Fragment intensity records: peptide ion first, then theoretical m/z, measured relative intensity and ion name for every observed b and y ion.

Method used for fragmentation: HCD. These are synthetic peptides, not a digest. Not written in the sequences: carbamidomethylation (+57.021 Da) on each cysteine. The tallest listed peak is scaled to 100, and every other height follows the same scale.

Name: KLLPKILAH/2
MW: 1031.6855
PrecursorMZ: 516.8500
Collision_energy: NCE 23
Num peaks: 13
156.077 88 y1
227.114 15 y2
242.186 16 b2
339.719 4 y6^2
340.198 6 y3
355.270 34 b3
396.261 15 y7^2
452.803 20 y8^2
678.430 100 y6
791.514 57 y7
806.586 7 b7
877.623 50 b8
904.598 29 y8

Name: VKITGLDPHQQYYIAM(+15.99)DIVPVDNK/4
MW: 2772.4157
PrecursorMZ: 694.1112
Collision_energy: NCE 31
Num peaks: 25
147.113 8 y1
228.171 9 b2
261.156 14 y2
286.656 15 y5^2
336.190 3 y6^2
341.255 4 b3
376.183 12 y3
475.251 4 y4
515.268 2 b13^3
523.763 3 y9^2
559.282 3 y10^2
572.304 100 y5
609.336 6 b11^2
612.408 3 b6
671.372 40 y6
690.867 18 b12^2
727.435 29 b7
772.399 34 b13^2
828.941 29 b14^2
864.459 23 b15^2
899.483 10 y8
937.977 5 b16^2
995.491 28 b17^2
1046.519 4 y9
1543.790 2 b13

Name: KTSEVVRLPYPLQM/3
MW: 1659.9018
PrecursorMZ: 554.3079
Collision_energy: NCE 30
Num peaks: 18
150.058 29 y1
159.095 3 b3^2
230.150 2 b2
278.117 10 y2
391.201 1 y3
400.735 1 b7^2
457.277 6 b8^2
488.254 4 y4
505.803 9 b9^2
545.293 2 b5
587.335 100 b10^2
635.861 23 b11^2
644.361 2 b6
692.403 54 b12^2
756.433 21 b13^2
913.547 2 b8
1173.663 3 b10
1383.799 1 b12

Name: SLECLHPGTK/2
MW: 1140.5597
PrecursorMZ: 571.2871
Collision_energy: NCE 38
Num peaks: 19
147.113 8 y1
201.123 34 b2
248.160 7 y2
270.150 1 y5^2
305.182 11 y3
326.692 1 y6^2
330.166 5 b3
402.235 100 y4
406.708 3 y7^2
471.229 2 y8^2
490.197 3 b4
527.771 1 y9^2
539.294 16 y5
603.281 1 b5
652.378 7 y6
740.340 2 b6
812.408 17 y7
941.451 22 y8
1054.535 1 y9

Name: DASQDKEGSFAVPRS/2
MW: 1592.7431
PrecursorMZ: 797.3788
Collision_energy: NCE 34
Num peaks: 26
106.050 2 y1
187.071 34 b2
262.151 4 y2
274.103 12 b3
359.204 93 y3
402.162 6 b4
458.272 24 y4
517.189 8 b5
529.309 19 y5
539.288 15 y10^2
596.801 5 y11^2
645.284 4 b6
660.831 5 y12^2
676.378 20 y6
704.347 21 y13^2
739.865 14 y14^2
744.857 5 b14^2
763.410 19 y7
774.326 13 b7
820.431 100 y8
831.348 3 b8
949.474 83 y9
1077.569 32 y10
1192.596 33 y11
1235.554 3 b12
1320.654 4 y12

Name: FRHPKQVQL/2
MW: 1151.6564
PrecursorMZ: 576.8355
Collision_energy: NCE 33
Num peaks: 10
260.160 35 y2
304.177 61 b2
397.725 76 b6^2
441.236 100 b3
447.259 69 b7^2
511.288 63 b8^2
666.383 54 b5
712.435 32 y6
794.442 58 b6
893.510 70 b7

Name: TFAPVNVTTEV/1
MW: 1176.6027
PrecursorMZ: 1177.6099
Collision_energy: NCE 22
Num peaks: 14
320.160 2 b3
348.177 1 y3
417.213 2 b4
449.224 3 y4
516.282 7 b5
548.293 1 y5
630.325 14 b6
662.336 17 y6
729.393 100 b7
830.441 35 b8
858.457 99 y8
929.494 36 y9
931.488 25 b9
1060.531 52 b10

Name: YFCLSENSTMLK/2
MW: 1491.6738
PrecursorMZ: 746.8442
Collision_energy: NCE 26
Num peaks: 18
147.113 15 y1
260.197 10 y2
311.139 32 b2
391.237 5 y3
471.170 53 b3
492.285 4 y4
579.317 6 y5
584.254 5 b4
591.778 40 y10^2
665.312 9 y11^2
671.286 2 b5
693.360 10 y6
822.403 16 y7
909.435 100 y8
1001.403 3 b8
1022.519 54 y9
1182.549 91 y10
1329.618 3 y11

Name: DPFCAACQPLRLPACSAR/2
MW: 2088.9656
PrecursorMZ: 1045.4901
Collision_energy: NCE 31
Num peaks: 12
175.119 6 y1
213.087 1 b2
246.156 1 y2
360.155 1 b3
520.186 1 b4
591.223 1 b5
661.309 5 y6
662.260 1 b6
774.393 3 y7
785.901 1 y14^2
950.349 1 b8
987.977 100 y17^2

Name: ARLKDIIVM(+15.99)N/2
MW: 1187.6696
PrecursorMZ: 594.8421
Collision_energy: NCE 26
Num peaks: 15
133.061 13 y1
280.096 80 y2
349.221 2 b6^2
379.165 34 y3
405.763 7 b7^2
455.298 14 b8^2
469.325 6 b4
492.249 8 y4
528.815 38 b9^2
584.352 24 b5
605.333 8 y5
697.436 21 b6
810.520 65 b7
909.588 100 b8
1056.623 10 b9

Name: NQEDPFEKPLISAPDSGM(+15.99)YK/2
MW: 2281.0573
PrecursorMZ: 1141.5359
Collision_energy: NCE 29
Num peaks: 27
147.113 8 y1
243.109 73 b2
310.176 29 y2
372.151 21 b3
457.212 7 y3
487.178 70 b4
514.233 12 y4
584.231 13 b5
601.265 79 y5
731.299 22 b6
813.345 95 y7
860.342 79 b7
884.382 33 y8
898.450 46 y16^2
971.414 69 y9
988.437 25 b8
1020.485 8 y18^2
1084.498 19 y10
1084.514 19 y19^2
1085.490 31 b9
1198.574 17 b10
1294.635 100 y12
1311.658 25 b11
1398.690 9 b12
1422.730 18 y13
1469.727 19 b13
1681.807 9 b15

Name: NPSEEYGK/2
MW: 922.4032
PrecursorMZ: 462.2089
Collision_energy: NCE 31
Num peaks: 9
147.113 18 y1
204.134 100 y2
212.103 12 b2
367.198 80 y3
405.187 98 y7^2
496.240 28 y4
625.283 31 y5
712.315 69 y6
809.368 14 y7